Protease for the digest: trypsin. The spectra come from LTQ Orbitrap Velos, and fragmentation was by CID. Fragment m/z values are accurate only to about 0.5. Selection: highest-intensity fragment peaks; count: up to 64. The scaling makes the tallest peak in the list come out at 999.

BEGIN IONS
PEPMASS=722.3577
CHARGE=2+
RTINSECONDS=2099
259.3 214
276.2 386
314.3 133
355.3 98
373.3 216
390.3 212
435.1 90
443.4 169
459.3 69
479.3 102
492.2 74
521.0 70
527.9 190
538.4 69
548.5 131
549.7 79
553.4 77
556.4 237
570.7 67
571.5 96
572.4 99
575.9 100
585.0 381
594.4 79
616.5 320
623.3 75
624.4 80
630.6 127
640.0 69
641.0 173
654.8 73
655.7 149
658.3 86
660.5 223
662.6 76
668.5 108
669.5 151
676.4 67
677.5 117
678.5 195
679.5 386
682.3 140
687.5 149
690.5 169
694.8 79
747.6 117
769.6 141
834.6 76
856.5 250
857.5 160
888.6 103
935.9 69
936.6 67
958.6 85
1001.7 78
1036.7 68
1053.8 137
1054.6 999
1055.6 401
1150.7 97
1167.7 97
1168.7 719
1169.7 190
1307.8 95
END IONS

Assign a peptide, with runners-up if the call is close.
1. FQNPTSNVLEER[Label:13C(6)15N(4)], 99%

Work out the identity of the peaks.
b2-NH3+ = 259.3, b2+ = 276.2, y2+ = 314.3, b3-NH3+ = 373.3, b3+ = 390.3, y3+ = 443.4, a4+ = 459.3, y8++ = 479.3, y9++ = 527.9, y4-H2O+ = 538.4, y4+ = 556.4, b5-NH3+ = 571.5, y10++ = 585.0, y11-H2O++ = 640.0, y6+ = 769.6, y7+ = 856.5, y7+ isotope = 857.5, b8+ = 888.6, b9+ = 1001.7, y9-H2O+ = 1036.7, y9+ = 1054.6, y9+ isotope = 1055.6, y10-H2O+ = 1150.7, y10+ = 1168.7, y10+ isotope = 1169.7

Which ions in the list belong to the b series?
b2, b3, b8 and b9.

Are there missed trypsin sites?
No site was missed.

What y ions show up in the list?
y2, y3, y4, y6, y7, y8, y9 and y10.